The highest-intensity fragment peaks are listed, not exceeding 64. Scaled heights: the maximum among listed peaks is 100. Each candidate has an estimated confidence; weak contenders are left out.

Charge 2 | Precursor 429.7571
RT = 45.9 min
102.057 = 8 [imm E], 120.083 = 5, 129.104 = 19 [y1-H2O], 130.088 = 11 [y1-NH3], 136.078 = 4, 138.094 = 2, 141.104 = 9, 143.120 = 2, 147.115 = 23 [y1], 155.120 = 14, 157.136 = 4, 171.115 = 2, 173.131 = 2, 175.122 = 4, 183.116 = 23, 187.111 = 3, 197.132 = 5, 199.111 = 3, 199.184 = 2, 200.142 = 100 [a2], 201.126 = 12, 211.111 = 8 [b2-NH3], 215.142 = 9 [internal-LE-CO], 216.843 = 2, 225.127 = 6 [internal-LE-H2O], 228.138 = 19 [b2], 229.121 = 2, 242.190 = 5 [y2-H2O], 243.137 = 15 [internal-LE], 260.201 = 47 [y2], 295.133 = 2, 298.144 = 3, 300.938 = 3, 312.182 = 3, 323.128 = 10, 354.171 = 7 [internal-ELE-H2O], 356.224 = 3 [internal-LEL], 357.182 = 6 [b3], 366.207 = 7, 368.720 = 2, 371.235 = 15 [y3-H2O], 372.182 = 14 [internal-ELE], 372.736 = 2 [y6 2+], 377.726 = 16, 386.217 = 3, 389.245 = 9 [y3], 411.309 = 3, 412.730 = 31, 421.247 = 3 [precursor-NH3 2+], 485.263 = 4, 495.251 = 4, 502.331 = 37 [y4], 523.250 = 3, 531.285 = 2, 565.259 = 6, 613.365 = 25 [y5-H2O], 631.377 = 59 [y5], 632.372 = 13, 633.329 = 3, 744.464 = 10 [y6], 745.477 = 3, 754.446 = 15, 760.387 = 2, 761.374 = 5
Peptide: NLELELK
Certainty: 0.99
Modifications: none
Elemental formula: C38H67N9O13
Theoretical neutral mass: 857.4858 Da
Precursor error: +16.1 ppm
Cleavages seen: 6 of 6
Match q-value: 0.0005
Observed mass: 857.500 Da
Order not shown by the fragments: none

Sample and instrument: Recorded for this sample: material: bacterial cells; medium: meat simulation medium; time: exponential growth phase. The proteins had been digested by trypsin. MS/MS on Q Exactive HF-X, fragmentation by HCD.